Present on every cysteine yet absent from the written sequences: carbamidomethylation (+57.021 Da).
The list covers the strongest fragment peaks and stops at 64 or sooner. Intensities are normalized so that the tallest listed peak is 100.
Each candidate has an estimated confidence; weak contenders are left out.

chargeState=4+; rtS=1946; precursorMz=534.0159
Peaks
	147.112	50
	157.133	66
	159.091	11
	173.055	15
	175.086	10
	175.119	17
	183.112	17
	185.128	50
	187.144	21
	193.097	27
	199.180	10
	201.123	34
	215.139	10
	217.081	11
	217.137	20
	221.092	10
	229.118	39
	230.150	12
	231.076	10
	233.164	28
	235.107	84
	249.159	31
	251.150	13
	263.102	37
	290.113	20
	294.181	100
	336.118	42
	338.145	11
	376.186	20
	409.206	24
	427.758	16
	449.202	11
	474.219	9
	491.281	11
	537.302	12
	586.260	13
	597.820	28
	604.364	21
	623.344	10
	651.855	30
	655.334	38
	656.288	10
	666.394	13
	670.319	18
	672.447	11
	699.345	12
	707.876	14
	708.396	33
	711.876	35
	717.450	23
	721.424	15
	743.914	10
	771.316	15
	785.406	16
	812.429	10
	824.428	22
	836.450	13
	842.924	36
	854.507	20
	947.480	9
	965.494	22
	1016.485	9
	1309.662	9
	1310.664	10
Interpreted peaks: y1+ = 147.112; b2+ = 173.055; y2+ = 294.181; b3+ = 336.118; int(IDF) = 376.186; y3+ = 409.206; b4+ = 449.202; int(DTKE) = 474.219; y4+ = 537.302; y10++ = 597.820; y11++ = 655.334; y12++ = 711.876; y6+ = 721.424; y13++ = 785.406; y7+ = 836.450; y14++ = 842.924; y8-H2O+ = 947.480; y8+ = 965.494; y11+ = 1309.662; y11+ iso1 = 1310.664
Peptide candidates:
* DGYIDFIDTKEDALKDFK	99%
Precursor error: +1.5 ppm | Share of listed intensity explained: 36% | Bonds covered: 14 of 17 | Protein match: 5-methylthioadenosine/S-adenosylhomocysteine deaminase (mtaD, A3DEQ2) | Protein positions: 29-46 | Observed mass: 2132.034 Da
Likely co-fragmented peptide: LALGYDLHLLSASVK, 3+, precursor 533.98. Ions: b2+ = 185.128; y5+ = 491.281; y6+ = 604.364; y7+ = 717.450; y8+ = 854.507

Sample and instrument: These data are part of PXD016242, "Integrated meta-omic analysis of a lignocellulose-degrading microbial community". Sample conditions: organism: SEM1b microbial consortium (Ruminiclostridium thermocellum, Coprothermobacter proteolyticus, Methanothermobacter thermautotrophicus and others); material: cells from culture; medium: spruce cellulose medium; time: 18 h. For digestion, trypsin was used. The measurements used Q Exactive as the mass spectrometer and HCD for fragmentation.